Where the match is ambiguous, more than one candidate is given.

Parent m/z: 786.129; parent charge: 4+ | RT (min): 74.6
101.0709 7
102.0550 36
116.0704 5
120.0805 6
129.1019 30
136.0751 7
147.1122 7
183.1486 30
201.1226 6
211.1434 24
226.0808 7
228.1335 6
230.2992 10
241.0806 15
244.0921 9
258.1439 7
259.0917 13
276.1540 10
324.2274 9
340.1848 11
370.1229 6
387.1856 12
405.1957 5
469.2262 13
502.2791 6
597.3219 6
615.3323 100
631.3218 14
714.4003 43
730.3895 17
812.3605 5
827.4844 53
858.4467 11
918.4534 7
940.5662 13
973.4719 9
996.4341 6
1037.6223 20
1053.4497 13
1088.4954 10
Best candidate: MRLTEVQDDKEEEEEENPLLVPLEEK
Chance of being right: 0.90
Chemical formula: C133H217N33O52S
Theoretical neutral mass: 3140.5071 Da
Explained intensity: 87%
Backbone bonds with an ion: 14 of 25
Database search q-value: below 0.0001
Protein match: pre-rRNA 2'-O-ribose RNA methyltransferase FTSJ3 (FTSJ3, Q8IY81)
Protein positions: 493-518
Protein's organism: Homo sapiens
Precursor neutral mass: 3140.487 Da
Residues the ladder does not order: M1-T4, K10-N17, P22-L23
Peak annotations: y1 +K = 147.1122; y2 +E = 276.1540; y3 +E = 405.1957; y5 +PL = 615.3323; y6 +V = 714.4003; y7 +L = 827.4844; y8 +L = 940.5662; y9 +P = 1037.6223; b4 = 502.2791; b5 +E = 631.3218; b6 +V = 730.3895; b7 +Q = 858.4467; b8 +D = 973.4719; b9 +D = 1088.4954; y1-18 = 129.1019; y2-18 = 258.1439; y3-18 = 387.1856; y5-18 = 597.3219; int. PL-28 = 183.1486; int. PL = 211.1434; int. VQ = 228.1335; int. EE-18 = 241.0806; int. QD = 244.0921; int. EE = 259.0917; int. PLL = 324.2274; int. PLE = 340.1848; int. PLEE = 469.2262; immonium Q = 101.0709; immonium E = 102.0550

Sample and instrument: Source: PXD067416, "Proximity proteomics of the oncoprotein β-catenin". organism=Homo sapiens. The sample: strain: HEK293T; material: cells, streptavidin pull-down of biotinylated proteins; treatment: biotin; dose: 500 µM biotin; time: 3 h biotin labelling; medium: DMEM with 10% fetal bovine serum. Digestion: trypsin. The measurements used LTQ Orbitrap Velos as the mass spectrometer and HCD for fragmentation.